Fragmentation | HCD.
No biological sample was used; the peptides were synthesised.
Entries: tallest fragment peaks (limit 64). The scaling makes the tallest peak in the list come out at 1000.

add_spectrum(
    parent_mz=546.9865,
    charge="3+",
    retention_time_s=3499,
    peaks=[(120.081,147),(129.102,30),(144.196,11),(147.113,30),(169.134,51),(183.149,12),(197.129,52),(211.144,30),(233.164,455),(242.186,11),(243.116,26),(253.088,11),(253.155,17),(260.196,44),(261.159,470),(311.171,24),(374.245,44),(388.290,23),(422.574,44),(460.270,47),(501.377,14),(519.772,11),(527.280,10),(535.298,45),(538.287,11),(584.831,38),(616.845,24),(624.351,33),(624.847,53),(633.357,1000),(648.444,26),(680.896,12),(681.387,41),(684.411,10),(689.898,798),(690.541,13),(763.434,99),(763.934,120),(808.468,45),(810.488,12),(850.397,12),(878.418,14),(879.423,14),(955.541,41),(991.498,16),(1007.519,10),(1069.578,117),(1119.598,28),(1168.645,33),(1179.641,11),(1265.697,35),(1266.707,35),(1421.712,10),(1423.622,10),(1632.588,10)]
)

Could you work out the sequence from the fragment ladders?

Precursor m/z = 546.9865, charge = 3+, neutral mass = 1637.938 Da.

Starting from water plus a proton (19.018), the y series reads from the C-terminus:
y1 147.113: +128.095 = K
y2 260.196: +113.083 = L/I
y3 388.290: +128.094 = K
y4 501.377: +113.087 = L/I
y5 648.444: +147.067 = F
y6 808.468: +160.024 = C(+57.02)
y7 955.541: +147.073 = F
y8 1069.578: +114.037 = N
y9 1168.645: +99.067 = V
y10 1265.697: +97.052 = P
Interval from the last y ion to the full peptide (MH+): 373.25 = unidentified residues

In the b series, reading runs from the N-terminus and begins at a proton (1.007):
b2 261.159: +260.152 = maybe F + L/I; order not shown
b3 374.245: +113.086 = L/I
b(n) 684.411: +310.166 = unidentified residues
b(n) 991.498: +307.087 = maybe C(+57.02) + F; order not shown

These singly charged ions give only part of the sequence: <260.152>LPVNFC(+57.02)FLKLK. Leu and Ile weigh the same, so both are written L.

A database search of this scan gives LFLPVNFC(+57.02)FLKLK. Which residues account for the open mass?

LF accounts for the 260.152 gap (calc. 260.152).
Total: 1637.937 Da calculated, 1637.938 Da from the precursor.

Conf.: confident
Interpreted peaks: immonium F 120.081, y1-H2O 129.102, y1 147.113, int(PV-CO) 169.134, int(LP-CO) 183.149, int(PV) 197.129, int(LP) 211.144, a2 233.164, y2-H2O 242.186, y2 260.196, b2 261.159, int(PVN) 311.171, b3 374.245, y3 388.290, y10+++ 422.574, y11+++ 460.270, y4 501.377, y8++ 535.298, y9++ 584.831, y10-NH3++ 624.847, y10++ 633.357, y5 648.444, b11-H2O++ 681.387, b6 684.411, y11++ 689.898, y12++ 763.434, y12++ M+1 763.934, y6 808.468, y7 955.541, b8 991.498, y8 1069.578, y9 1168.645, y10 1265.697, y10 M+1 1266.707